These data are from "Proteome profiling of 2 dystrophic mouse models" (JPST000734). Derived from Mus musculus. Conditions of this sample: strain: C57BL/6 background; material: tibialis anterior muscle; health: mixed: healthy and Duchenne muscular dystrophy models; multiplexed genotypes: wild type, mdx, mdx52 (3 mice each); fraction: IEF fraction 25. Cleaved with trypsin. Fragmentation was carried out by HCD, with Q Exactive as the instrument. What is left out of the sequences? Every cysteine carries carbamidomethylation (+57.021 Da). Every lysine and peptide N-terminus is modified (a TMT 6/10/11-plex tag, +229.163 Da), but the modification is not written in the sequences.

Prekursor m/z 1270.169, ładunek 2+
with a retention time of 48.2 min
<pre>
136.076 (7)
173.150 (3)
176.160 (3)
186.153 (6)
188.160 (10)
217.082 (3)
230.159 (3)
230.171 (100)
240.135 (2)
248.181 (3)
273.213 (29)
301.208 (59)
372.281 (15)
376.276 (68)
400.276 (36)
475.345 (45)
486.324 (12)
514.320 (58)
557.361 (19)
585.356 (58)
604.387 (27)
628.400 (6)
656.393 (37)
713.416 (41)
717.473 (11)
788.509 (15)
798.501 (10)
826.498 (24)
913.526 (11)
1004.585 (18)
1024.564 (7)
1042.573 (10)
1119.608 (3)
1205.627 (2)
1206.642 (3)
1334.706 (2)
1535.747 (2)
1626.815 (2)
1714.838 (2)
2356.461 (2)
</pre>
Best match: AVNAAGLSEYSQDSEAIEVK
Assignment confidence: 99%
Not ruled out: none close
Calculated mass: 2538.3219 Da
Matched intensity: 95%
Species: Mus musculus
Order not fixed by the main ion series: S11-Q12, S14-E15
Peak annotations: 230.17 (whole tag); 376.28 (y1+); 301.21 (b1+); 585.36 (b4+); 514.32 (b3+); 475.35 (y2+); 713.42 (b6+); 656.39 (b5+); 400.28 (b2+); 273.21 (a1+); 604.39 (y3+); 826.50 (b7+); 557.36 (a4+); 1004.59 (y7+); 372.28 (a2+); 788.51 (y5+); 486.32 (a3+); 913.53 (b8+); 717.47 (y4+); 1042.57 (b9+); 798.50 (a7+); 1024.56 (b9-H2O+); 136.08 (Imm-Y); 628.40 (a5+); 217.08 (internal SE); 1119.61 (y8+); 1334.71 (y10+); 1205.63 (b10+); 1626.82 (y12+); 1535.75 (b13+)